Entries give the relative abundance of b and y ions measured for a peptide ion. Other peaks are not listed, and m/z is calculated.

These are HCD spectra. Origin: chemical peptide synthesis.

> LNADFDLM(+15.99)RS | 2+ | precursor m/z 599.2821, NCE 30
106.050 → 2 = y1
228.134 → 100 = b2
262.151 → 8 = y2
299.171 → 19 = b3
392.687 → 4 = y6(2+)
409.186 → 15 = y3
414.198 → 12 = b4
450.200 → 1 = y7(2+)
522.270 → 31 = y4
542.740 → 2 = y9(2+)
561.267 → 2 = b5
637.297 → 49 = y5
676.294 → 2 = b6
784.366 → 67 = y6
899.393 → 58 = y7
970.430 → 81 = y8
1084.473 → 26 = y9

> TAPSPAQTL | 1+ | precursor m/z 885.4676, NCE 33
132.102 → 6 = y1
173.092 → 3 = b2
233.150 → 3 = y2
270.145 → 4 = b3
357.177 → 3 = b4
361.208 → 13 = y3
432.245 → 2 = y4
454.230 → 1 = b5
525.267 → 3 = b6
529.298 → 100 = y5
616.330 → 10 = y6
653.325 → 4 = b7
713.383 → 46 = y7
754.373 → 1 = b8
784.420 → 3 = y8

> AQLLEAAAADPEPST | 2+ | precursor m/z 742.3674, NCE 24
120.066 → 2 = y1
200.103 → 9 = b2
207.098 → 3 = y2
304.150 → 100 = y3
313.187 → 15 = b3
426.271 → 6 = b4
433.193 → 2 = y4
530.246 → 27 = y5
555.314 → 7 = b5
626.351 → 12 = b6
645.273 → 22 = y6
697.388 → 25 = b7
716.310 → 8 = y7
768.425 → 20 = b8
787.347 → 23 = y8
839.462 → 18 = b9
858.384 → 7 = y9
929.421 → 5 = y10
954.489 → 16 = b10
1058.464 → 3 = y11
1171.548 → 1 = y12
1180.584 → 12 = b12

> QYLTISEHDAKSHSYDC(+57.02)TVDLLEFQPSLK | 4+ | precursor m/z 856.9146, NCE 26
147.113 → 8 = y1
260.197 → 5 = y2
292.129 → 13 = b2
347.229 → 3 = y3
360.208 → 3 = y6(2+)
405.213 → 5 = b3
444.282 → 71 = y4
481.271 → 8 = y8(2+)
506.261 → 3 = b4
572.340 → 13 = y5
719.409 → 55 = y6
784.346 → 13 = b20(3+)
799.384 → 3 = b14(2+)
818.393 → 3 = y21(3+)
822.041 → 5 = b21(3+)
835.420 → 5 = b7
848.451 → 100 = y7
938.429 → 5 = b16(2+)
961.535 → 47 = y8
1007.482 → 5 = y26(3+)
1068.968 → 3 = b18(2+)
1074.619 → 11 = y9
1087.505 → 8 = b9
1093.515 → 3 = b28(3+)
1118.502 → 11 = b19(2+)
1158.543 → 5 = b10
1176.016 → 26 = b20(2+)
1189.646 → 32 = y10
1232.558 → 18 = b21(2+)
1353.621 → 5 = b23(2+)

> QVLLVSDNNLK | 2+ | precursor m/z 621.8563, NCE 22
147.113 → 5 = y1
228.134 → 39 = b2
260.197 → 3 = y2
341.218 → 25 = b3
451.751 → 4 = y8(2+)
454.302 → 25 = b4
553.371 → 15 = b5
603.310 → 14 = y5
690.342 → 100 = y6
789.410 → 70 = y7
902.494 → 30 = y8
1015.578 → 54 = y9

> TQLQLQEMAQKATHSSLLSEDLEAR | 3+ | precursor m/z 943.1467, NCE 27
175.119 → 17 = y1
230.114 → 100 = b2
246.156 → 25 = y2
343.198 → 33 = b3
471.256 → 8 = b4
488.283 → 17 = y4
584.340 → 8 = b5
603.310 → 8 = y5
678.841 → 17 = y12(2+)
712.399 → 8 = b6
729.365 → 17 = y13(2+)
732.352 → 8 = y6
819.384 → 25 = y7
841.441 → 8 = b7
928.479 → 25 = y17(2+)
932.468 → 33 = y8
993.999 → 25 = y18(2+)
1005.028 → 8 = b18(2+)
1058.521 → 33 = y19(2+)
1122.550 → 67 = y20(2+)
1132.584 → 17 = y10
1170.579 → 17 = b21(2+)
1179.092 → 83 = y21(2+)
1219.616 → 33 = y11
1243.121 → 50 = y22(2+)
1299.673 → 75 = b11
1356.675 → 17 = y12
1528.760 → 17 = y14

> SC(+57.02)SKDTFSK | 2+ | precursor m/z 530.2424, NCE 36
147.113 → 52 = y1
234.145 → 53 = y2
248.070 → 38 = b2
335.102 → 4 = b3
363.195 → 11 = y6(2+)
381.213 → 19 = y3
406.711 → 4 = y7(2+)
482.261 → 34 = y4
486.726 → 21 = y8(2+)
578.224 → 15 = b5
597.288 → 35 = y5
679.272 → 6 = b6
725.383 → 21 = y6
812.415 → 100 = y7
826.340 → 6 = b7

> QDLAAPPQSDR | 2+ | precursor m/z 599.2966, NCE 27
175.119 → 4 = y1
244.093 → 14 = b2
350.175 → 22 = y6(2+)
357.177 → 14 = b3
377.178 → 1 = y3
385.693 → 2 = y7(2+)
428.214 → 9 = b4
499.251 → 8 = b5
602.289 → 7 = y5
699.342 → 100 = y6
770.379 → 30 = y7
841.416 → 25 = y8
954.500 → 12 = y9
1069.527 → 3 = y10

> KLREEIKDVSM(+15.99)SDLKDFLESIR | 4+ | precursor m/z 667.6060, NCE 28
175.119 → 50 = y1
242.186 → 12 = b2
288.203 → 25 = y2
375.235 → 38 = y3
449.279 → 50 = b7(2+)
504.278 → 75 = y4
506.793 → 25 = b8(2+)
556.327 → 38 = b9(2+)
560.822 → 88 = y9(2+)
617.362 → 38 = y5
633.656 → 12 = y16(3+)
635.331 → 38 = b16(3+)
656.373 → 50 = b5
671.350 → 38 = y17(3+)
684.354 → 25 = b17(3+)
764.430 → 38 = y6
769.457 → 25 = b6
774.390 → 100 = b13(2+)
778.885 → 38 = y13(2+)
828.419 → 25 = y14(2+)
830.932 → 50 = b14(2+)
879.457 → 88 = y7
885.933 → 63 = y15(2+)

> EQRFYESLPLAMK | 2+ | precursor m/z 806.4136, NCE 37
147.113 → 50 = y1
258.108 → 2 = b2
278.153 → 42 = y2
349.190 → 28 = y3
414.210 → 9 = b3
462.274 → 4 = y4
470.712 → 5 = b7(2+)
527.254 → 5 = b8(2+)
559.327 → 24 = y5
561.278 → 3 = b4
575.780 → 4 = b9(2+)
724.341 → 10 = b5
741.892 → 2 = y12(2+)
853.384 → 24 = b6
940.416 → 56 = b7
1053.500 → 100 = b8
1150.553 → 3 = b9
1263.637 → 15 = b10
1334.674 → 17 = b11
1465.714 → 3 = b12

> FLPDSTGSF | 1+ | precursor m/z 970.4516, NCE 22
261.160 → 2 = b2
473.239 → 1 = b4
498.219 → 3 = y5
560.271 → 3 = b5
661.319 → 6 = b6
710.299 → 100 = y7
718.341 → 6 = b7
805.373 → 10 = b8
823.383 → 2 = y8

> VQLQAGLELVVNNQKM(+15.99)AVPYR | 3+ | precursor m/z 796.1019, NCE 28
175.119 → 4 = y1
228.134 → 100 = b2
341.218 → 20 = b3
435.235 → 48 = y3
469.277 → 4 = b4
534.303 → 4 = y4
540.314 → 6 = b5
597.336 → 1 = b6
605.341 → 6 = y5
618.811 → 5 = y10(2+)
668.346 → 12 = y11(2+)
717.880 → 8 = y12(2+)
752.376 → 5 = y6
774.422 → 14 = y13(2+)
838.943 → 14 = y14(2+)
880.471 → 3 = y7
895.485 → 8 = y15(2+)
923.996 → 48 = y16(2+)
959.514 → 61 = y17(2+)
1008.530 → 2 = y8
1023.544 → 34 = y18(2+)
1080.086 → 68 = y19(2+)
1122.572 → 5 = y9
1236.615 → 13 = y10
1335.684 → 14 = y11
1434.752 → 5 = y12
1547.836 → 4 = y13
1676.879 → 2 = y14